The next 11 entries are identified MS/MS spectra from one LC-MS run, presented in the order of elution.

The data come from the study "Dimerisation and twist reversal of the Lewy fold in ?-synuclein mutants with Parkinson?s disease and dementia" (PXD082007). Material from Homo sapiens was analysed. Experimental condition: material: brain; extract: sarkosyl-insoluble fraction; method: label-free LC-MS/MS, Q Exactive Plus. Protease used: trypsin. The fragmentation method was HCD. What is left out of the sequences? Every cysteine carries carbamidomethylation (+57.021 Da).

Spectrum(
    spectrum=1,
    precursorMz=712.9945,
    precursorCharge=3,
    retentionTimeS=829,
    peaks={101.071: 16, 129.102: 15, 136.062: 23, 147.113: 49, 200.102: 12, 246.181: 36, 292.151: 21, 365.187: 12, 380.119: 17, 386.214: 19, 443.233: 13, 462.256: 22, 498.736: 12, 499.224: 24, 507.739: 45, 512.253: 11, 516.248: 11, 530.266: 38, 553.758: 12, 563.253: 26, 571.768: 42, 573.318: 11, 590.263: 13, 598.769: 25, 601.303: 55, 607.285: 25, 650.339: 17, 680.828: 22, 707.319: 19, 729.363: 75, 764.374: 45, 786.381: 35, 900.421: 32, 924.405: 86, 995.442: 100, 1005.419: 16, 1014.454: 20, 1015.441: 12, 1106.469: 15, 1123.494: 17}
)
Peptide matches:
1. SRAAGSAQGNNQACNSTSEVK	0.99
Assignments:
immonium Q	101.071
y1-H2O	129.102
y1	147.113
int. AQ	200.102
y2	246.181
b7-H2O²⁺	292.151
b8²⁺	365.187
b4	386.214
b5	443.233
y4	462.256
b11-H2O²⁺	498.736
b11-NH3²⁺	499.224
b11²⁺	507.739
b6-H2O	512.253
b6	530.266
b12-NH3²⁺	563.253
b12²⁺	571.768
b13-NH3²⁺	598.769
b7	601.303
b13²⁺	607.285
y6	650.339
precursor-NH3³⁺	707.319
b8	729.363
y7	764.374
b9	786.381
b10	900.421
y8	924.405
y9	995.442
b11	1014.454
y10-NH3	1106.469
y10	1123.494

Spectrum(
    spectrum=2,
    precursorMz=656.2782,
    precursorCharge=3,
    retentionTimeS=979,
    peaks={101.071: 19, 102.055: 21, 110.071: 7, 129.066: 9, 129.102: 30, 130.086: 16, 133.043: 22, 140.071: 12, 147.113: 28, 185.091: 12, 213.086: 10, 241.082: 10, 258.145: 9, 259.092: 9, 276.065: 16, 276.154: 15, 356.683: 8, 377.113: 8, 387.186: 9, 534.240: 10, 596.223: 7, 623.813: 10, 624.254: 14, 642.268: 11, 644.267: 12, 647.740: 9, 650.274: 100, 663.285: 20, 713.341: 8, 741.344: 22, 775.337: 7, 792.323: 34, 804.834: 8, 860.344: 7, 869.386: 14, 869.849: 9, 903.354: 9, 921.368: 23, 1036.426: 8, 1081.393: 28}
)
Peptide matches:
1. QTEDKGVQCEEEEEEK	0.99
Assignments:
a1	101.071
immonium E	102.055
y1-H2O	129.102
y1-NH3	130.086
immonium C(cam)	133.043
y1	147.113
b2-NH3	213.086
int. EE-H2O	241.082
y2-H2O	258.145
int. EE	259.092
y2	276.154
y3-H2O	387.186
y4	534.240
y9-H2O²⁺	596.223
b6-NH3	642.268
b11-NH3²⁺	644.267
precursor-H2O³⁺	650.274
y5	663.285
b7-NH3	741.344
y6	792.323
y13²⁺	804.834
y14-H2O²⁺	860.344
b8-NH3	869.386
y7-H2O	903.354
y7	921.368
y8	1081.393

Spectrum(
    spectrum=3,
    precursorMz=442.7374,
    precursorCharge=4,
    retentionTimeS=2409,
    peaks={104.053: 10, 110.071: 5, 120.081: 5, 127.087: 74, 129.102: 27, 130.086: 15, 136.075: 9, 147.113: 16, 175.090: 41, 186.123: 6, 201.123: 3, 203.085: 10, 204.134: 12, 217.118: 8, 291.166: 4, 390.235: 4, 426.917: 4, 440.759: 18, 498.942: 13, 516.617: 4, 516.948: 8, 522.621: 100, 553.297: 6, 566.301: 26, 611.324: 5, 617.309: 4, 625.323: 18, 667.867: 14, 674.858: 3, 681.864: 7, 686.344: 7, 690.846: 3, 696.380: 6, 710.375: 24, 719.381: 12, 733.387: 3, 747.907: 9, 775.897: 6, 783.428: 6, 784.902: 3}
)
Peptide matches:
1. AMASELREHRAAQLGK	0.90
Assignments:
immonium M	104.053
immonium H	110.071
y1-H2O	129.102
y1-NH3	130.086
y1	147.113
a2	175.090
y2-H2O	186.123
b2	203.085
y2	204.134
y11³⁺	426.917
y8²⁺	440.759
y13³⁺	498.942
y14³⁺	522.621
y15³⁺	566.301
y13²⁺	747.907
y14²⁺	783.428

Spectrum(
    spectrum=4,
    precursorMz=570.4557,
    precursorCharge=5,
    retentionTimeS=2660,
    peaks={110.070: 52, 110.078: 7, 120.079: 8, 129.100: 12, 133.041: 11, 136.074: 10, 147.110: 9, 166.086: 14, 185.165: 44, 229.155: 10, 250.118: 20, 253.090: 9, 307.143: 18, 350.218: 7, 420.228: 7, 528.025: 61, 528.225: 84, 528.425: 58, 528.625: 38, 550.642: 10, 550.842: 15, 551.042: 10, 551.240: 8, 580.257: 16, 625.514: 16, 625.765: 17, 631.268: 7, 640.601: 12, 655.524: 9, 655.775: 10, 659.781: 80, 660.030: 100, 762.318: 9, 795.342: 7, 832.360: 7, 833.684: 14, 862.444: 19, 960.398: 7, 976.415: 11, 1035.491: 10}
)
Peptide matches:
1. VIHDVCRNGECVNDRGSYHCICK	0.90
Assignments:
immonium H	110.070
immonium Y	136.074
y1	147.110
a2	185.165
y2	307.143
b3	350.218
y3	420.228
y21⁵⁺	528.025
y21⁵⁺ M+1	528.225
y21⁵⁺ M+2	528.425
y21⁵⁺ M+3	528.625
y22⁵⁺	550.642
y22⁵⁺ M+1	550.842
y22⁵⁺ M+2	551.042
y22⁵⁺ M+3	551.240
y4	580.257
y18³⁺	762.318
y19³⁺	795.342
y20³⁺	833.684

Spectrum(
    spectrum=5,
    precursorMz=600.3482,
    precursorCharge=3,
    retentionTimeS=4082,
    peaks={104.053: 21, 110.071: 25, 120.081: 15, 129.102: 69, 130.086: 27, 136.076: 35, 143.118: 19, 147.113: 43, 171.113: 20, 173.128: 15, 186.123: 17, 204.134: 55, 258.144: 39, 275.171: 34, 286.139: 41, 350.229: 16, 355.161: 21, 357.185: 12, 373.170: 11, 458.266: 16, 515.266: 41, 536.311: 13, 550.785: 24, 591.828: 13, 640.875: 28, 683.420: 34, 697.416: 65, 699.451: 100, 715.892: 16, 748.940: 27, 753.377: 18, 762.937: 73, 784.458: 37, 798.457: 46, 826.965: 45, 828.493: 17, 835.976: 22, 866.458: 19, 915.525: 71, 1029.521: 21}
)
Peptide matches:
1. VLRPLRTQTGGTIMAGK	0.90
Assignments:
immonium M	104.053
y1-H2O	129.102
y1-NH3	130.086
y1	147.113
y2-H2O	186.123
y2	204.134
y3-NH3	258.144
y3	275.171
b12²⁺	640.875
b13²⁺	697.416
y14²⁺	715.892
b14²⁺	762.937
b15²⁺	798.457
b16²⁺	826.965

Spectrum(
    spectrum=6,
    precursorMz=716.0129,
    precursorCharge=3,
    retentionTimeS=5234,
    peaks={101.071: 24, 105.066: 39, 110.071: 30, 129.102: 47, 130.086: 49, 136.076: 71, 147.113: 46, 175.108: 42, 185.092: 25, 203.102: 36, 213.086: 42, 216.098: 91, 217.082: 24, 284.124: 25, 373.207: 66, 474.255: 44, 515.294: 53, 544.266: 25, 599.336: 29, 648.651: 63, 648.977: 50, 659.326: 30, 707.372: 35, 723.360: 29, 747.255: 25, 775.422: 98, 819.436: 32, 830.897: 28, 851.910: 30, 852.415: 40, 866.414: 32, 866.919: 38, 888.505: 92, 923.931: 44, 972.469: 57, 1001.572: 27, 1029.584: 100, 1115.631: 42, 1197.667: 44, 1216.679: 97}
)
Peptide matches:
1. TTPDASESCPAPLTTWRQK	0.90
Assignments:
immonium Q	101.071
y1-H2O	129.102
y1-NH3	130.086
y1	147.113
a2	175.108
b2-H2O	185.092
b2	203.102
int. PDA	284.124
y8²⁺	515.294
y10²⁺	599.336
y6	819.436
y14²⁺	830.897
y15²⁺	866.414
y15²⁺ M+1	866.919
y16²⁺	923.931
y17²⁺	972.469
y8	1029.584
y10	1197.667

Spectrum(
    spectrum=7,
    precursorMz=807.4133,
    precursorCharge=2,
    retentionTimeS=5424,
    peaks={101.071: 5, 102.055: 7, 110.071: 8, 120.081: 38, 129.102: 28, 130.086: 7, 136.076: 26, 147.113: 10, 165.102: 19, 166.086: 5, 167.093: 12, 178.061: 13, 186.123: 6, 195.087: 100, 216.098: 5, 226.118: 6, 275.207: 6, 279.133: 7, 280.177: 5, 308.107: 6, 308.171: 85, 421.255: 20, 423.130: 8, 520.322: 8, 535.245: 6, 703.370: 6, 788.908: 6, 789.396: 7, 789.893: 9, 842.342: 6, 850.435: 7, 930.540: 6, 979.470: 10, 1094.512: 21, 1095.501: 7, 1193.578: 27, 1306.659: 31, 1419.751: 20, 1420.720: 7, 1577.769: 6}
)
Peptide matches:
1. GHIIVDEFQNTNVK	0.99
Assignments:
immonium Q	101.071
immonium E	102.055
immonium H	110.071
immonium F	120.081
y1-H2O	129.102
y1-NH3	130.086
y1	147.113
a2	167.093
b2	195.087
int. NT	216.098
a3	280.177
b3	308.171
b4	421.255
b5	520.322
y6	703.370
y7	850.435
y8	979.470
y9	1094.512
y10	1193.578
y11	1306.659
y12	1419.751

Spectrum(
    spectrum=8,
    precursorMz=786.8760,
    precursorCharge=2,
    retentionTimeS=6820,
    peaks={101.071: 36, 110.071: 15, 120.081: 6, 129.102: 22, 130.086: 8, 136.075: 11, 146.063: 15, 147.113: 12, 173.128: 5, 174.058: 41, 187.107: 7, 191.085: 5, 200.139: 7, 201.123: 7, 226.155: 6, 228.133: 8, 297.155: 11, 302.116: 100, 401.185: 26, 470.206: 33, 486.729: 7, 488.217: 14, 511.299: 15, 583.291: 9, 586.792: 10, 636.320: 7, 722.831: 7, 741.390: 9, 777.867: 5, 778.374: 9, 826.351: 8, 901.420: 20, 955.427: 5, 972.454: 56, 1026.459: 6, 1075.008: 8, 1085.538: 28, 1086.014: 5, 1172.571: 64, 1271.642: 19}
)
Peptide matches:
1. [Acetyl]-MQVSIACTEHNLK	0.99
Assignments:
immonium Q	101.071
immonium H	110.071
y1-H2O	129.102
y1-NH3	130.086
a1	146.063
y1	147.113
int. SI-CO	173.128
b1	174.058
int. VS	187.107
int. QV-CO	200.139
int. SI	201.123
int. QV	228.133
b2	302.116
b3	401.185
b4-H2O	470.206
y8²⁺	486.729
b4	488.217
y4	511.299
b5-H2O	583.291
y10²⁺	586.792
y11²⁺	636.320
y6	741.390
precursor-H2O²⁺	777.867
precursor-H2O²⁺ M+1	778.374
y7	901.420
y8-NH3	955.427
y8	972.454
y9	1085.538
y10	1172.571
y11	1271.642

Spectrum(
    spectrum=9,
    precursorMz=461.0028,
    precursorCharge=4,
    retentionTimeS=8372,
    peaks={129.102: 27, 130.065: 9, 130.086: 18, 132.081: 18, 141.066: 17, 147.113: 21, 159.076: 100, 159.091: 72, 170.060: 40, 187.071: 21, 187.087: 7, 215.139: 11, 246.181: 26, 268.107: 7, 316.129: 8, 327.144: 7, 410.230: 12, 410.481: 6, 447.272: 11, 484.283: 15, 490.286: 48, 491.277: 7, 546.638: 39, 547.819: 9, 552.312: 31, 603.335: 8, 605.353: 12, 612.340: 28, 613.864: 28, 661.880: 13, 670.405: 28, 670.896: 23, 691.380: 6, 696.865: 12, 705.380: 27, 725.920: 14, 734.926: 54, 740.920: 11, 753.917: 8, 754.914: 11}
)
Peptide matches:
1. DAWEIPRESLRLEVK	0.90
Assignments:
y1-H2O	129.102
y1-NH3	130.086
y1	147.113
a2	159.076
immonium W	159.091
b2	187.071
y2	246.181
int. WE	316.129
y11³⁺	447.272
y12³⁺	490.286
y13³⁺	552.312
y10-NH3²⁺	605.353
y10²⁺	613.864
y11²⁺	670.405
y12-H2O²⁺	725.920
y12²⁺	734.926

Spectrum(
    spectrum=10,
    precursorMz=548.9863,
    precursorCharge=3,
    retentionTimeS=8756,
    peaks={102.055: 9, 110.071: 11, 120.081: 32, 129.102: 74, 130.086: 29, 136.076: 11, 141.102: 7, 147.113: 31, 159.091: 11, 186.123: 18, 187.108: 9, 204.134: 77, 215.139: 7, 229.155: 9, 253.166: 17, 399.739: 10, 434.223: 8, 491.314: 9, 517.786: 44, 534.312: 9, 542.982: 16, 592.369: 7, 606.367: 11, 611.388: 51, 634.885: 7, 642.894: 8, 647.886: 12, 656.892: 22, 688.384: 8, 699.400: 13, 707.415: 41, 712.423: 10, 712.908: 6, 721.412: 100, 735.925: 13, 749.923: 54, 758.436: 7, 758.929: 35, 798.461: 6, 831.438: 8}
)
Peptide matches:
1. LRLIDTLRMVTEGK	0.99
Assignments:
immonium E	102.055
y1-H2O	129.102
y1-NH3	130.086
y1	147.113
y2-H2O	186.123
y2-NH3	187.108
y2	204.134
int. TL	215.139
b2-NH3	253.166
y4	434.223
b8²⁺	491.314
y9²⁺	517.786
precursor-H2O³⁺	542.982
b10²⁺	606.367
b5	611.388
b11-H2O²⁺	647.886
b11²⁺	656.892
y12²⁺	688.384
b12²⁺	721.412
b13²⁺	749.923

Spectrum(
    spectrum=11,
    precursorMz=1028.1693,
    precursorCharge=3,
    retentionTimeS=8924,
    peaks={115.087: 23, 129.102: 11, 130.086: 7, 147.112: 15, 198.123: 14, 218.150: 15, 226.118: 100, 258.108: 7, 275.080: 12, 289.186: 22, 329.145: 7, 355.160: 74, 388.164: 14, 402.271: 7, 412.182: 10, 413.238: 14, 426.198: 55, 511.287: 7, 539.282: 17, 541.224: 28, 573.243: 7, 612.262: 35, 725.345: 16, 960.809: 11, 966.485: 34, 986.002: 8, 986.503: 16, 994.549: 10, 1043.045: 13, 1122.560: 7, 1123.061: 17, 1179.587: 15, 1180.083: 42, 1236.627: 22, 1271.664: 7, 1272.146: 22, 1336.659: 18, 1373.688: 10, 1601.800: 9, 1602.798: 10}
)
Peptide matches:
1. ADPQEAINCLNAAIDIYTDMGRFTIAAK	0.90
Assignments:
y1-H2O	129.102
y1-NH3	130.086
y1	147.112
y2	218.150
y3	289.186
int. QEA	329.145
int. PQE	355.160
int. INC	388.164
y4	402.271
b4	412.182
int. AIDI	413.238
int. PQEA	426.198
int. PQEAI	539.282
b5	541.224
b6	612.262
b7	725.345
y18²⁺	986.002
y18²⁺ M+1	986.503
y9	994.549
y20²⁺	1122.560
y20²⁺ M+1	1123.061
y21²⁺	1179.587
y12	1373.688
y14	1601.800
y14 M+1	1602.798